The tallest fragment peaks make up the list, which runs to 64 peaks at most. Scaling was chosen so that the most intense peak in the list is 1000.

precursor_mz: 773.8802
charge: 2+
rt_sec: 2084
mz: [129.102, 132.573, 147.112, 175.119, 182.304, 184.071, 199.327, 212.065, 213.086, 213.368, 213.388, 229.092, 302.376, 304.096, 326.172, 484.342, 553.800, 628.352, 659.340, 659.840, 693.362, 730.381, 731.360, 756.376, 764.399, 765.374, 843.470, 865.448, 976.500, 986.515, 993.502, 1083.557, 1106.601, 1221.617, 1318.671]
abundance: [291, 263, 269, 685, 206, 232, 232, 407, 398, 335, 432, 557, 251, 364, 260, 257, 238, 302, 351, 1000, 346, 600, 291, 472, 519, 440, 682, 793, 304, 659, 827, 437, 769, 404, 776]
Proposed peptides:
1) NNPDLQTAFENKR: 90%
PTMs: none
Chemical formula: C65H103N21O23
Calculated mass: 1545.7536 Da
Precursor mass error: -5.0 ppm
Intensity explained: 54%
Measured neutral mass: 1545.746 Da
Order taken from the database: F9-K12
Identified fragments: {"y1": 175.119, "b2-17": 212.065, "internal-PD": 213.086, "b2": 229.092, "internal-PDL": 326.172, "y9^2+": 553.800, "y11^2+": 659.840, "y5": 693.362, "y6": 764.399, "parent-17^2+": 765.374, "y7": 865.448, "y8": 993.502, "y9": 1106.601, "y10": 1221.617, "y11": 1318.671}

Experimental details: The sample originates from Maribacter sp. MAR_2009_72. Sample details: strain: MAR_2009_72 (DSM 29384); material: cells; medium: HaHa_100V with 0.3 g/L casamino acids; treatment: galactose; dose: 2 g/L; time: harvest at OD600 0.25. Cleavage enzyme: trypsin. Fragmentation: HCD; instrument: Q Exactive HF.